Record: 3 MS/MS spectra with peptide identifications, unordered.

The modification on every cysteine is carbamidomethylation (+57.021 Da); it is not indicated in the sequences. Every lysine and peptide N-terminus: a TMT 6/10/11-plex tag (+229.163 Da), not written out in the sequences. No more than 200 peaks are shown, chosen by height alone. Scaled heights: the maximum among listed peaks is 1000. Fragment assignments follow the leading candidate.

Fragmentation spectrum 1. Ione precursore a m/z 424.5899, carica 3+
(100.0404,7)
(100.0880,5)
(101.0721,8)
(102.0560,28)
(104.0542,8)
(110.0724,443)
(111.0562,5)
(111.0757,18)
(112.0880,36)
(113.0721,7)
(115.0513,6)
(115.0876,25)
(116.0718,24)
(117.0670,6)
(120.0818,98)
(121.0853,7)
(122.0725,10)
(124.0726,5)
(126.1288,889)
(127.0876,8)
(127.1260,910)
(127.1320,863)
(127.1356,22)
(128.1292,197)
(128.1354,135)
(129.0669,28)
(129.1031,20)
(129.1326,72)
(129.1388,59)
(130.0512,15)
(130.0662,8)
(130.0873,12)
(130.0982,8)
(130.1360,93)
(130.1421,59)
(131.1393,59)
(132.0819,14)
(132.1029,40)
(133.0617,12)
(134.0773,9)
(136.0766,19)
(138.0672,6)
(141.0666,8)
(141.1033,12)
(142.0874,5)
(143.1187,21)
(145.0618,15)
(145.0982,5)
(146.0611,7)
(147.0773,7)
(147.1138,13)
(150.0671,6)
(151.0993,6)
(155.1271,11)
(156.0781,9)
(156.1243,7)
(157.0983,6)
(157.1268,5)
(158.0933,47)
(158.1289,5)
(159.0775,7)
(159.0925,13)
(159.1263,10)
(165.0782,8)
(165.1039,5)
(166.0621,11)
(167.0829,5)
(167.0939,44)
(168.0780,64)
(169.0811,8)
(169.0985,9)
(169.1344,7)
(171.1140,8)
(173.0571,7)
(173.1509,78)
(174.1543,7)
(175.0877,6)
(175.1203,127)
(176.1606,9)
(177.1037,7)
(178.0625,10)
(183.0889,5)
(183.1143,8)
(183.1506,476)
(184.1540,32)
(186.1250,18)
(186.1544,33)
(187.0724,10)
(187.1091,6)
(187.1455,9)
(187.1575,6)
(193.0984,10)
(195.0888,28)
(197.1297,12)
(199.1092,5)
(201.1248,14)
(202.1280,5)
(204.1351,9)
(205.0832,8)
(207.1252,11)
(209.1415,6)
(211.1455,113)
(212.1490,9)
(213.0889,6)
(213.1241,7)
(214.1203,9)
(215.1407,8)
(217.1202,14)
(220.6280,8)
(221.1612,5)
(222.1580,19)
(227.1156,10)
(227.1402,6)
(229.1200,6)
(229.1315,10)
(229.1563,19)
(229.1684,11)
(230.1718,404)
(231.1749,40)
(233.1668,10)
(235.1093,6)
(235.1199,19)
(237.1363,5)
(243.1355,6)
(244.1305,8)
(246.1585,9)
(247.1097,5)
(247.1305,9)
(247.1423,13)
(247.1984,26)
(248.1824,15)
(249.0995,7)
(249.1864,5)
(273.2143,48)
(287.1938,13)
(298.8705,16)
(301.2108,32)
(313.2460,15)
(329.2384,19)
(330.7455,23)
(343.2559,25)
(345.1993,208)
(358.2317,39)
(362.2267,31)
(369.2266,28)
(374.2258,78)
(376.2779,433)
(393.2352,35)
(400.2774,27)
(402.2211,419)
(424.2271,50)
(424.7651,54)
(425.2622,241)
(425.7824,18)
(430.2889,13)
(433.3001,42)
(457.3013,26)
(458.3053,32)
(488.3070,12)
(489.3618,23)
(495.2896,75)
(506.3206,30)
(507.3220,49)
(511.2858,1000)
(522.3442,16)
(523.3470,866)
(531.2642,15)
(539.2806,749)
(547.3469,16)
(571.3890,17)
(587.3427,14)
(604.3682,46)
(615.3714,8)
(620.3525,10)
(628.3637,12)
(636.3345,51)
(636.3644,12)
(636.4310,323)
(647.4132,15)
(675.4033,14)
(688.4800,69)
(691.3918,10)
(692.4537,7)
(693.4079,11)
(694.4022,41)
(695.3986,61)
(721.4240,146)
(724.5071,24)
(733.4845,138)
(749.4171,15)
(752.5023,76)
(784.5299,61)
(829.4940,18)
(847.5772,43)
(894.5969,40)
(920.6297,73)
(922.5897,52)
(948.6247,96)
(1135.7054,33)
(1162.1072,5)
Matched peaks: {"511.2858": "a3", "127.1260": "reporter", "126.1288": "reporter", "523.3470": "y2", "127.1320": "reporter", "539.2806": "b3", "183.1506": "internal-PL-CO", "110.0724": "Imm-H", "376.2779": "y1", "402.2211": "b2", "230.1718": "intact tag", "636.4310": "y3", "345.1993": "b1", "128.1292": "reporter", "721.4240": "a5", "733.4845": "y4", "128.1354": "reporter", "211.1455": "internal-PL", "120.0818": "Imm-F", "130.1360": "reporter", "374.2258": "a2", "129.1326": "reporter", "131.1393": "reporter", "130.1421": "reporter", "129.1388": "reporter", "636.3345": "b4", "167.0939": "internal-GH-CO", "231.1749": "intact tag isotope", "184.1540": "internal-PL-CO isotope", "506.3206": "y2-NH3", "195.0888": "internal-GH", "127.1356": "reporter", "235.1199": "internal-HP", "111.0757": "Imm-H isotope", "749.4171": "b5", "207.1252": "internal-HP-CO", "212.1490": "internal-PL isotope", "121.0853": "Imm-F isotope"}
Peptide candidates:
- DGHPLFK - 0.99
Modifications: only the fixed ones
Bonds covered: 6 of 6
Observed mass: 1270.748 Da

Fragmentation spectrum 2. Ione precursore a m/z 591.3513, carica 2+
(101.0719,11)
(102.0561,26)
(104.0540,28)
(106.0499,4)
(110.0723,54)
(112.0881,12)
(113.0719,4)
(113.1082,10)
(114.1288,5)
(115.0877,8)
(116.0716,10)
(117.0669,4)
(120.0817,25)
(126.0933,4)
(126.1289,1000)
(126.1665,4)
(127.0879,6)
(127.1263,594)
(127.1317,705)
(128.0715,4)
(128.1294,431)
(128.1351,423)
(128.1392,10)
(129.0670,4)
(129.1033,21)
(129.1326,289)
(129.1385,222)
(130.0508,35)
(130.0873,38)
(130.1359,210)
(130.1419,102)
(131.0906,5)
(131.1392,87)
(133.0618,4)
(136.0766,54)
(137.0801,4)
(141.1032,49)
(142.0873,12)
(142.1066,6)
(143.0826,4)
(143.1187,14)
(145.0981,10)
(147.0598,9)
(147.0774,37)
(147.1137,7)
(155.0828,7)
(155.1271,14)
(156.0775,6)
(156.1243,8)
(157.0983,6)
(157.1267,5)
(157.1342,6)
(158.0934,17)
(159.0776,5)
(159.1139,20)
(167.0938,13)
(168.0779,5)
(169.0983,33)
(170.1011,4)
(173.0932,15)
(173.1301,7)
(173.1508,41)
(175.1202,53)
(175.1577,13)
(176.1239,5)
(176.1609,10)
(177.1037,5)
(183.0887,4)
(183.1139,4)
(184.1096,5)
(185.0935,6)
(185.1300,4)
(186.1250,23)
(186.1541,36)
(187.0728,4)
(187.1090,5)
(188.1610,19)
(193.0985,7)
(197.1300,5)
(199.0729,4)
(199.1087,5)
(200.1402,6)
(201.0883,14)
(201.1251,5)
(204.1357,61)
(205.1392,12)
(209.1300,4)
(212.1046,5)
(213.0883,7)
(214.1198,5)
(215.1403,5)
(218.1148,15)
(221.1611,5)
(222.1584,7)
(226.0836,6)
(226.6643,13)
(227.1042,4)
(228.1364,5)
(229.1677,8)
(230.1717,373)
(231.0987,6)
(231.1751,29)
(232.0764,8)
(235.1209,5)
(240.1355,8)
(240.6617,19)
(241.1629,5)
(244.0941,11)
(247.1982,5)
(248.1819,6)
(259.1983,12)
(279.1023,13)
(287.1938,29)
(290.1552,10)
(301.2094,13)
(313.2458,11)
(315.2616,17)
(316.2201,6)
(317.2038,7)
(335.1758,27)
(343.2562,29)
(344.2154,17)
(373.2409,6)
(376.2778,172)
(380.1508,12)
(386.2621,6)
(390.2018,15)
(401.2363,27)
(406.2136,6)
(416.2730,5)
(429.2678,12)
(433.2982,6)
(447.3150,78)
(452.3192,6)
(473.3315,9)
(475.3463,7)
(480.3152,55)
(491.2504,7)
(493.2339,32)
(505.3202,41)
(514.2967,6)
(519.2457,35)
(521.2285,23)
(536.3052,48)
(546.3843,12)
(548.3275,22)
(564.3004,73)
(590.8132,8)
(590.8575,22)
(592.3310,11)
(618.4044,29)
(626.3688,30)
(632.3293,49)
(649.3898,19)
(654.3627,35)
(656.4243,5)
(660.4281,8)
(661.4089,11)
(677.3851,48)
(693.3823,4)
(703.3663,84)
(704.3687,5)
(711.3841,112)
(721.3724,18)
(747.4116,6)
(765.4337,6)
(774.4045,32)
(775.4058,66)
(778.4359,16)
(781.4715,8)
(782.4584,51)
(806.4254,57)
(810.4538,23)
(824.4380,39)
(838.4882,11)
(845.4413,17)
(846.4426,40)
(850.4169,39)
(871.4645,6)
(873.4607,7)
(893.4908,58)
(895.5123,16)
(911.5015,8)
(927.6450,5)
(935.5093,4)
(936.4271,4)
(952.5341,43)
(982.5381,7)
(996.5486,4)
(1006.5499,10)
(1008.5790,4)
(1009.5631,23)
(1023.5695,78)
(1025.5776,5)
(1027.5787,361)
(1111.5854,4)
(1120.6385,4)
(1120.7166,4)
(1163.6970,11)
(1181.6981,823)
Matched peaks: {"126.1289": "reporter", "1181.6981": "parent", "127.1317": "reporter", "127.1263": "reporter", "128.1294": "reporter", "128.1351": "reporter", "230.1717": "intact tag", "129.1326": "reporter", "129.1385": "reporter", "130.1359": "reporter", "376.2778": "y1", "130.1419": "reporter", "131.1392": "reporter", "564.3004": "b4", "806.4254": "b6", "136.0766": "Imm-Y", "677.3851": "b5", "536.3052": "a4", "505.3202": "y2", "287.1938": "b1", "618.4044": "y3", "231.1751": "intact tag isotope", "401.2363": "b3", "102.0561": "Imm-E", "649.3898": "a5", "344.2154": "b2", "778.4359": "a6", "895.5123": "y6", "259.1983": "a1", "838.4882": "y5", "128.1392": "reporter", "781.4715": "y4", "373.2409": "a3", "316.2201": "a2", "137.0801": "Imm-Y isotope"}
Peptide candidates:
- GGGYLEK - 0.90
Modifications: only the fixed ones
Bonds covered: 6 of 6
Observed mass: 1180.688 Da

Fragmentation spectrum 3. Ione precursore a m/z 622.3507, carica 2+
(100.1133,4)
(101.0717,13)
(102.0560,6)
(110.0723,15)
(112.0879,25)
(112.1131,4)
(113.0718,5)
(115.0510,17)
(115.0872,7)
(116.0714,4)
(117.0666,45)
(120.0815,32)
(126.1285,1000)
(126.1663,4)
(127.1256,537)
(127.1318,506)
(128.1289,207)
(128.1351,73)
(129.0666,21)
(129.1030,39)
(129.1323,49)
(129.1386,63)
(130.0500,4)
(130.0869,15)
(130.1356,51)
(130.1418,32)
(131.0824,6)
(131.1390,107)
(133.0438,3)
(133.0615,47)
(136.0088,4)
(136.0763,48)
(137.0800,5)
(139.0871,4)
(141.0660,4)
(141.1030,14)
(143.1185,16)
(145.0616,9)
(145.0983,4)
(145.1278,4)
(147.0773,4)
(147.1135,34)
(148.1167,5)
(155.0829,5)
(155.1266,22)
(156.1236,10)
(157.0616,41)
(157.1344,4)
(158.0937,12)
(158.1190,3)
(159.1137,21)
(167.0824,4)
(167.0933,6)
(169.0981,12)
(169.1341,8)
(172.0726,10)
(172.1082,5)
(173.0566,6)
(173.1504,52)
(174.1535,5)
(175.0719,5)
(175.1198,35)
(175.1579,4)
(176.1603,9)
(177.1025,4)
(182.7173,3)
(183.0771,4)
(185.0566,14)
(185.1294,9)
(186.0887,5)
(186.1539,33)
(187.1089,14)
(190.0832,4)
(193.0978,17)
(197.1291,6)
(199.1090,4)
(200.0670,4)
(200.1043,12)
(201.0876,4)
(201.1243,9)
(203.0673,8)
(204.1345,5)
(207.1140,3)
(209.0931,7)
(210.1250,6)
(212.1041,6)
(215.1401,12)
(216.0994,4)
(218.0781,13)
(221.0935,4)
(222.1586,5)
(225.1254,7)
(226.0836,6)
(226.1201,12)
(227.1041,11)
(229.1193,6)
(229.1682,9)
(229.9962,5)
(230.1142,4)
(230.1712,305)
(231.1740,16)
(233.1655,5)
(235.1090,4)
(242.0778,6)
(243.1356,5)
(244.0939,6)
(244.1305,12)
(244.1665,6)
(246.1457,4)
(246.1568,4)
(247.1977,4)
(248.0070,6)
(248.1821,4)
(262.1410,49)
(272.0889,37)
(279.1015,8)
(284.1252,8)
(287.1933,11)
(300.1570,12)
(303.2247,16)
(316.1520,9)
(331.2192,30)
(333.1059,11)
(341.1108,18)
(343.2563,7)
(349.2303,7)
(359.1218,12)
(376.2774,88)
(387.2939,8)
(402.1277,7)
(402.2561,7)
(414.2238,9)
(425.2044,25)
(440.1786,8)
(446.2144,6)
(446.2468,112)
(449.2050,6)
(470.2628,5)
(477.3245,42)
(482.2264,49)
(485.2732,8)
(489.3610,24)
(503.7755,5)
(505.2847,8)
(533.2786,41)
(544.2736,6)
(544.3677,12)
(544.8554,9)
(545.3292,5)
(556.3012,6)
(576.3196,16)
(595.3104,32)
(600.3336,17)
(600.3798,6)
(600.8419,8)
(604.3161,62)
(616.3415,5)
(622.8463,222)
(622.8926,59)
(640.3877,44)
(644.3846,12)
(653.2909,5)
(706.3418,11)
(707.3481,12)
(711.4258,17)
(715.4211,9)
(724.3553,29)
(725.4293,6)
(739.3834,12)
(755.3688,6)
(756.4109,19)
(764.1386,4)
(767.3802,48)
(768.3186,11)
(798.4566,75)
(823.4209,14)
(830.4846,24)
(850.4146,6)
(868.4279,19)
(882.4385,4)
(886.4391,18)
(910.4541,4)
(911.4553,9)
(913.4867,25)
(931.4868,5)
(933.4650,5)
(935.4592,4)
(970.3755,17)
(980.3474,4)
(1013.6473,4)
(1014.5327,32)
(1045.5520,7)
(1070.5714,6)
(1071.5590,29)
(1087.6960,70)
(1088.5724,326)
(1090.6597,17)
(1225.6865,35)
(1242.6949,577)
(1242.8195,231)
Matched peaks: {"126.1285": "reporter", "127.1256": "reporter", "127.1318": "reporter", "230.1712": "intact tag", "128.1289": "reporter", "446.2468": "b2", "131.1390": "reporter", "376.2774": "y1", "798.4566": "y5", "128.1351": "reporter", "129.1386": "reporter", "604.3161": "b4", "130.1356": "reporter", "129.1323": "reporter", "136.0763": "Imm-Y", "767.3802": "b5", "640.3877": "y3", "477.3245": "y2", "533.2786": "b3", "130.1418": "reporter", "331.2192": "b1", "913.4867": "y6", "868.4279": "b6", "711.4258": "y4", "576.3196": "a4", "303.2247": "a1", "231.1740": "intact tag isotope", "739.3834": "a5", "505.2847": "a3", "850.4146": "b6-H2O", "137.0800": "Imm-Y isotope"}
Peptide candidates:
- TDSAYTK - 0.99
Modifications: only the fixed ones
Bonds covered: 6 of 6
Observed mass: 1242.687 Da

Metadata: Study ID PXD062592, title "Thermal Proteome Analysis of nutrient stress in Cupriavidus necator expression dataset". The origin of the sample is Cupriavidus necator H16. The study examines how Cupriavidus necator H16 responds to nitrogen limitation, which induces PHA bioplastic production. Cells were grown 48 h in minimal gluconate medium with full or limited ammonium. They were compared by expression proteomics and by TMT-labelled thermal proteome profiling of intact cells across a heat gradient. Digestion: trypsin. Instrument used: Q Exactive. Where isotope peaks gave a fragment's charge, it was converted to its singly charged m/z.